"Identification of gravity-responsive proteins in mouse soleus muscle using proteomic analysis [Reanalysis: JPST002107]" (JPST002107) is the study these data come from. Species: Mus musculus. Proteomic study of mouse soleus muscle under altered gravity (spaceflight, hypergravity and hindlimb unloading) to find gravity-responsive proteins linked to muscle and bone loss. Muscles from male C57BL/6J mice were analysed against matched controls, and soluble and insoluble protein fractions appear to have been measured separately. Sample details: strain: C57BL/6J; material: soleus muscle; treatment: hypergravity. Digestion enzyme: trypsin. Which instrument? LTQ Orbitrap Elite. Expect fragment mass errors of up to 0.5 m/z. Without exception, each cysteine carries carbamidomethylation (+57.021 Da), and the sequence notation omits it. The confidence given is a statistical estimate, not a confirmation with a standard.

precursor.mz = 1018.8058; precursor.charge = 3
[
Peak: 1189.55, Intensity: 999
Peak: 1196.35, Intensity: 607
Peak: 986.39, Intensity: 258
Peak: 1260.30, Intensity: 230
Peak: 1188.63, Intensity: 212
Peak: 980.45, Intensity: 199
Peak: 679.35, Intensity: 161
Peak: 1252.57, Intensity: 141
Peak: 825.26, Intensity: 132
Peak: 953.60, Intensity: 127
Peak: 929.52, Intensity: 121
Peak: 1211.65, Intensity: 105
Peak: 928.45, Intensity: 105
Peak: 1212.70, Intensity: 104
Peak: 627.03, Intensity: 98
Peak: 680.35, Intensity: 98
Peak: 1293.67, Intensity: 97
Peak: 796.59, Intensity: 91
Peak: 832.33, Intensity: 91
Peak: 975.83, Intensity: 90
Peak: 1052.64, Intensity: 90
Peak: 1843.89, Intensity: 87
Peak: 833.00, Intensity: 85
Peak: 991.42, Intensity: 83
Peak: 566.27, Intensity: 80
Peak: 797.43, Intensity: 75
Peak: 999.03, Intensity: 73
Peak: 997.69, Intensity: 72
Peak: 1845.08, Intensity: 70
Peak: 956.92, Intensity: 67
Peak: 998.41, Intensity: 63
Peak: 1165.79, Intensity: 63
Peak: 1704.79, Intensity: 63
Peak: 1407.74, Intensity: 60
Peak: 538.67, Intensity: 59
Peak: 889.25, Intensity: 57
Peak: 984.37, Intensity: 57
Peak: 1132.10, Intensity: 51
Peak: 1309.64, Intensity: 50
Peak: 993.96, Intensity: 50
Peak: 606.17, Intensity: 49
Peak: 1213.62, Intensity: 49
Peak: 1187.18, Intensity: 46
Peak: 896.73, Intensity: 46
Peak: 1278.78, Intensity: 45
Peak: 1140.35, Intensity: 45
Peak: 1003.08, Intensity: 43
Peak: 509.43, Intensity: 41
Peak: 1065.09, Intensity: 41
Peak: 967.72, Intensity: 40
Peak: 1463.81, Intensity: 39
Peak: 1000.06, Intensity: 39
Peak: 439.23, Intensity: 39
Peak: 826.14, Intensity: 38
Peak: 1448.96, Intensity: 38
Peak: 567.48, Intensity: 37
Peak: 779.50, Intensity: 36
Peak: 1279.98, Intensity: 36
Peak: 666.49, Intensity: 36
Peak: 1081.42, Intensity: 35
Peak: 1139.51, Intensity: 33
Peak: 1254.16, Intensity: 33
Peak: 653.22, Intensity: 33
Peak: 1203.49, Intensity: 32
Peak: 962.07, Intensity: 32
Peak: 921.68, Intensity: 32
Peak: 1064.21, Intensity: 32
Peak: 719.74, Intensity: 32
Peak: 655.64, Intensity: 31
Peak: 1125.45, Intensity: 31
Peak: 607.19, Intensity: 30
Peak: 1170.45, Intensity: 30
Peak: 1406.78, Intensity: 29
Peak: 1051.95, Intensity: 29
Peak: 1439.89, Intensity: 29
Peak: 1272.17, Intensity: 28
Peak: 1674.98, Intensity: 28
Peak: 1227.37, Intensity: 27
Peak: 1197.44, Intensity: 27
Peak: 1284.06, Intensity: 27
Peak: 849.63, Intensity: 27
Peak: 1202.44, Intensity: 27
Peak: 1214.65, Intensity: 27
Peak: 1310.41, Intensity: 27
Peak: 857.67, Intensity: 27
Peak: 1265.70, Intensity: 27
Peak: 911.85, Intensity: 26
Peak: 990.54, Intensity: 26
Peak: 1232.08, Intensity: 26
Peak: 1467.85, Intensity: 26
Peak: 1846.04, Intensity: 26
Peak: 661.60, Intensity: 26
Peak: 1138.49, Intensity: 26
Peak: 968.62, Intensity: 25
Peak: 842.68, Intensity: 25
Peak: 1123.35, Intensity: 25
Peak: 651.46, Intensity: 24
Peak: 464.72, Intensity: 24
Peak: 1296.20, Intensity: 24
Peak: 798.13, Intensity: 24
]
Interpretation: GLPGP(+15.99)P(+15.99)GAP(+15.99)GPQGFQGPPGEPGEPGGSGPM(+15.99)GPR (prob. 0.35)
Precursor neutral mass: 3053.396 Da
Fragment assignments: 679.35 b8, 796.59 y17^2, 825.26 y18^2, 928.45 y10, 953.60 y20-18^2, 991.42 y21^2, 1188.63 y25^2, 1211.65 y13, 1252.57 y27^2, 1278.78 b14, 1279.98 b14 M+1, 1406.78 b15, 1463.81 b16, 1843.89 b20, 1845.08 b20 M+1